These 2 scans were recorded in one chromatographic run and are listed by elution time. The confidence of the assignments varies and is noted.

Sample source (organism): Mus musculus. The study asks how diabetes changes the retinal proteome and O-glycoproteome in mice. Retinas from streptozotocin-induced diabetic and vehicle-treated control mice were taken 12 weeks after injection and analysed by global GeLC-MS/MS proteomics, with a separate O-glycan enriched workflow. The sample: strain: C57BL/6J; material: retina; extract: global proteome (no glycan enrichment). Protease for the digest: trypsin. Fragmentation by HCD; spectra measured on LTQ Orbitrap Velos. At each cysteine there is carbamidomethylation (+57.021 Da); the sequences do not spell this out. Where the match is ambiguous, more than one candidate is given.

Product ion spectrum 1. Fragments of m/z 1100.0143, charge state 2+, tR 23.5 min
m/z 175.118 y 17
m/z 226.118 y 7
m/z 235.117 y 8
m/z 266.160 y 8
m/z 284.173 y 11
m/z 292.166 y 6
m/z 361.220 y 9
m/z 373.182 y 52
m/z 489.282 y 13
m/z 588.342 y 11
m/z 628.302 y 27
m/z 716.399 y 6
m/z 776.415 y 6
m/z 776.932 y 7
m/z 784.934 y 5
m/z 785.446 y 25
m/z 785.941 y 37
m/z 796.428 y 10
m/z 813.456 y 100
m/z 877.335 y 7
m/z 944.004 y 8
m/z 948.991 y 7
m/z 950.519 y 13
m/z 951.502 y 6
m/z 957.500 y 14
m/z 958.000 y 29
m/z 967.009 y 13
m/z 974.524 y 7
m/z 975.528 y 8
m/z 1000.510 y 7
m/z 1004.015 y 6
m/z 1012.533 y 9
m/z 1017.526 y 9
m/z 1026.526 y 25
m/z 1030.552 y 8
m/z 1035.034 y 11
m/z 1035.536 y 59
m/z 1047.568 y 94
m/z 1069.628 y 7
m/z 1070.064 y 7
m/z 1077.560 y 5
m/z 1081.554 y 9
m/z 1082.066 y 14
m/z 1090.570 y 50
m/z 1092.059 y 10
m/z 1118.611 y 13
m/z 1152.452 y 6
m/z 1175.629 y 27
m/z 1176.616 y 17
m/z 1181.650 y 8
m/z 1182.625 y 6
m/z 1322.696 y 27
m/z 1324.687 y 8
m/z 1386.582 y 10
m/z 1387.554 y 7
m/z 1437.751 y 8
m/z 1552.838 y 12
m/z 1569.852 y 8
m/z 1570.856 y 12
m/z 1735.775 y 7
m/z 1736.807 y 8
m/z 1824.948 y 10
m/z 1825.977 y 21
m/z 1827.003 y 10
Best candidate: GD[-18.0106]YKDNSDFGAPHPQVQSVR (prob. 45%); alternatively GDYKD[-18.0106]NSDFGAPHPQVQSVR (prob. 15%); alternatively GDYKDNSD[-18.0106]FGAPHPQVQSVR (prob. 15%); alternatively GDYKDNS[-18.0106]DFGAPHPQVQSVR (prob. 5%)
Peak annotations, taking the likeliest candidate:
m/z 175.118 y 17 label y_1
m/z 226.118 y 7 label int(GAP)
m/z 235.117 y 8 label unassigned
m/z 266.160 y 8 label unassigned
m/z 284.173 y 11 label unassigned
m/z 292.166 y 6 label unassigned
m/z 361.220 y 9 label y_3
m/z 373.182 y 52 label unassigned
m/z 489.282 y 13 label y_4
m/z 588.342 y 11 label y_5
m/z 628.302 y 27 label unassigned
m/z 716.399 y 6 label y_6
m/z 776.415 y 6 label unassigned
m/z 776.932 y 7 label unassigned
m/z 784.934 y 5 label unassigned
m/z 785.446 y 25 label unassigned
m/z 785.941 y 37 label unassigned
m/z 796.428 y 10 label y_7-NH3
m/z 813.456 y 100 label y_7
m/z 877.335 y 7 label b_8
m/z 944.004 y 8 label unassigned
m/z 948.991 y 7 label unassigned
m/z 950.519 y 13 label y_8
m/z 951.502 y 6 label unassigned
m/z 957.500 y 14 label unassigned
m/z 958.000 y 29 label unassigned
m/z 967.009 y 13 label unassigned
m/z 974.524 y 7 label unassigned
m/z 975.528 y 8 label unassigned
m/z 1000.510 y 7 label unassigned
m/z 1004.015 y 6 label unassigned
m/z 1012.533 y 9 label unassigned
m/z 1017.526 y 9 label unassigned
m/z 1026.526 y 25 label unassigned
m/z 1030.552 y 8 label y_9-NH3
m/z 1035.034 y 11 label unassigned
m/z 1035.536 y 59 label unassigned
m/z 1047.568 y 94 label y_9
m/z 1069.628 y 7 label unassigned
m/z 1070.064 y 7 label unassigned
m/z 1077.560 y 5 label unassigned
m/z 1081.554 y 9 label unassigned
m/z 1082.066 y 14 label unassigned
m/z 1090.570 y 50 label unassigned
m/z 1092.059 y 10 label unassigned
m/z 1118.611 y 13 label y_10
m/z 1152.452 y 6 label b_11
m/z 1175.629 y 27 label y_11
m/z 1176.616 y 17 label unassigned
m/z 1181.650 y 8 label unassigned
m/z 1182.625 y 6 label unassigned
m/z 1322.696 y 27 label y_12
m/z 1324.687 y 8 label unassigned
m/z 1386.582 y 10 label b_13
m/z 1387.554 y 7 label unassigned
m/z 1437.751 y 8 label y_13
m/z 1552.838 y 12 label unassigned
m/z 1569.852 y 8 label unassigned
m/z 1570.856 y 12 label unassigned
m/z 1735.775 y 7 label unassigned
m/z 1736.807 y 8 label y_16-NH3
m/z 1824.948 y 10 label unassigned
m/z 1825.977 y 21 label unassigned
m/z 1827.003 y 10 label unassigned

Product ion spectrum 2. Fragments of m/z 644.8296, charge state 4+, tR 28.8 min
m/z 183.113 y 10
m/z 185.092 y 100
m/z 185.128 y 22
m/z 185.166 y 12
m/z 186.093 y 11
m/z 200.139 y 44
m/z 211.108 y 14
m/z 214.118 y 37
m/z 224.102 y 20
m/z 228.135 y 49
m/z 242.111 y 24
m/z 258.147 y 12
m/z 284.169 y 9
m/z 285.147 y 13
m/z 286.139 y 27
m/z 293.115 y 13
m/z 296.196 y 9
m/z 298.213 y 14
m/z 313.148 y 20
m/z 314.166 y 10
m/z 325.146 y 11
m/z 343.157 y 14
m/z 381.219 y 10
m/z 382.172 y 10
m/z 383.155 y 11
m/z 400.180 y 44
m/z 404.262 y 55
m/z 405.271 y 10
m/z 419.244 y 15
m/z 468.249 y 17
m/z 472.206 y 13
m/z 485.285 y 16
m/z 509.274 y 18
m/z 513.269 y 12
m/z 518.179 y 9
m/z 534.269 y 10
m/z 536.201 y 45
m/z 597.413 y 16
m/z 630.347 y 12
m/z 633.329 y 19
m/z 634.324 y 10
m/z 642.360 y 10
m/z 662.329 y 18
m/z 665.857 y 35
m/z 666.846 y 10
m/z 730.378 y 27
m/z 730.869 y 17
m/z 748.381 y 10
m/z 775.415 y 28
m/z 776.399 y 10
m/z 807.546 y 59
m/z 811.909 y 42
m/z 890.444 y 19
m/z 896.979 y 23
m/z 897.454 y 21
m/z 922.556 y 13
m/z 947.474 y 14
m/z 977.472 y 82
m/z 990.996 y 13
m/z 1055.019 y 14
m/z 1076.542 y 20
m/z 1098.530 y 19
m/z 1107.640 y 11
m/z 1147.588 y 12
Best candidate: [+42.0106]-AAVPSGASTGIYEALELRDNDKTR (prob. 85%)
Formula: C109H178N32O40
Monoisotopic mass: 2575.2878 Da
Bond coverage: 13 of 23
Residues the ladder does not order: A1-A2, V3-P4, G6-A7, G10-I11, L15-E16, L17-D19, N20-D21, K22-R24
Peak annotations:
m/z 183.113 y 10 label unassigned
m/z 185.092 y 100 label b_2
m/z 185.128 y 22 label unassigned
m/z 185.166 y 12 label unassigned
m/z 186.093 y 11 label b_2 M+1
m/z 200.139 y 44 label unassigned
m/z 211.108 y 14 label unassigned
m/z 214.118 y 37 label unassigned
m/z 224.102 y 20 label unassigned
m/z 228.135 y 49 label unassigned
m/z 242.111 y 24 label unassigned
m/z 258.147 y 12 label unassigned
m/z 284.169 y 9 label unassigned
m/z 285.147 y 13 label unassigned
m/z 286.139 y 27 label unassigned
m/z 293.115 y 13 label unassigned
m/z 296.196 y 9 label unassigned
m/z 298.213 y 14 label unassigned
m/z 313.148 y 20 label unassigned
m/z 314.166 y 10 label unassigned
m/z 325.146 y 11 label unassigned
m/z 343.157 y 14 label unassigned
m/z 381.219 y 10 label b_4
m/z 382.172 y 10 label unassigned
m/z 383.155 y 11 label unassigned
m/z 400.180 y 44 label int(PSGAS)
m/z 404.262 y 55 label y_3
m/z 405.271 y 10 label unassigned
m/z 419.244 y 15 label unassigned
m/z 468.249 y 17 label b_5
m/z 472.206 y 13 label unassigned
m/z 485.285 y 16 label unassigned
m/z 509.274 y 18 label y_8 2+
m/z 513.269 y 12 label unassigned
m/z 518.179 y 9 label unassigned
m/z 534.269 y 10 label unassigned
m/z 536.201 y 45 label unassigned
m/z 597.413 y 16 label unassigned
m/z 630.347 y 12 label y_10 2+
m/z 633.329 y 19 label y_5
m/z 634.324 y 10 label unassigned
m/z 642.360 y 10 label unassigned
m/z 662.329 y 18 label unassigned
m/z 665.857 y 35 label y_11 2+
m/z 666.846 y 10 label unassigned
m/z 730.378 y 27 label y_12 2+
m/z 730.869 y 17 label unassigned
m/z 748.381 y 10 label unassigned
m/z 775.415 y 28 label unassigned
m/z 776.399 y 10 label unassigned
m/z 807.546 y 59 label unassigned
m/z 811.909 y 42 label y_13 2+
m/z 890.444 y 19 label unassigned
m/z 896.979 y 23 label y_15 2+
m/z 897.454 y 21 label unassigned
m/z 922.556 y 13 label unassigned
m/z 947.474 y 14 label y_16 2+
m/z 977.472 y 82 label unassigned
m/z 990.996 y 13 label y_17 2+
m/z 1055.019 y 14 label y_19 2+
m/z 1076.542 y 20 label unassigned
m/z 1098.530 y 19 label y_20 2+
m/z 1107.640 y 11 label unassigned
m/z 1147.588 y 12 label unassigned